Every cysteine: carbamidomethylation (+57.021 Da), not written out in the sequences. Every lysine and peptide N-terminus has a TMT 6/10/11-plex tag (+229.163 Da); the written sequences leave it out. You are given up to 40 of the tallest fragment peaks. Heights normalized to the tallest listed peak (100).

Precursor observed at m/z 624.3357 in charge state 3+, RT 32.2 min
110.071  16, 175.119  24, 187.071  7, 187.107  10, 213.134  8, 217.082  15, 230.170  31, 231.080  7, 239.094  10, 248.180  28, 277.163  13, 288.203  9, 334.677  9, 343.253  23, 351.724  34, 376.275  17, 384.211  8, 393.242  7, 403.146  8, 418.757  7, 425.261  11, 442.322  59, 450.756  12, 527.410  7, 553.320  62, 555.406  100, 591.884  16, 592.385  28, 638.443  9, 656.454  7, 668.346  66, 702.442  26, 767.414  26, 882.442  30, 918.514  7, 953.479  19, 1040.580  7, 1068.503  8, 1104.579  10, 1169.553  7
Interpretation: IVIM[Oxidation]TDADVDGAHIR (confidence 0.99)
Formula: C77[13C]4H136N21[15N]O26S | Calculated monoisotopic mass: 1869.9821 Da | Error: +1.7 ppm | Matched intensity: 77% | Bond coverage: 13 of 14 | Taxon: Oceanidesulfovibrio marinus | Stretches of unproven order: G11-A12
Assigned peaks:
  555.406 b3
  668.346 y6
  553.320 y5
  442.322 b2
  230.170 cleaved tag
  882.442 y8
  702.442 b4
  767.414 y7
  175.119 y1
  343.253 b1
  953.479 y9
  110.071 Imm-H
  217.082 internal TD
  277.163 y5++
  425.261 y3
  1104.579 b8
  638.443 b4-CH4SO
  288.203 y2
  334.677 y6++
  384.211 y7++
  213.134 y3++
  403.146 internal TDAD
  1068.503 y10
  1169.553 y11
  187.071 internal DA
  527.410 a3
  918.514 b6
  1040.580 b8-CH4SO

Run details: Sample organism: Oceanidesulfovibrio marinus. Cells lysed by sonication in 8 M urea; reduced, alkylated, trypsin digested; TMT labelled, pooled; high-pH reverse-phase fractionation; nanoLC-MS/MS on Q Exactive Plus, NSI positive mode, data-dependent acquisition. Experimental condition: run type: fraction series; strain: CS1; material: cells. Enzyme used for proteolysis: trypsin. The peptide ions were fragmented by HCD; the mass spectrometer was Q Exactive Plus.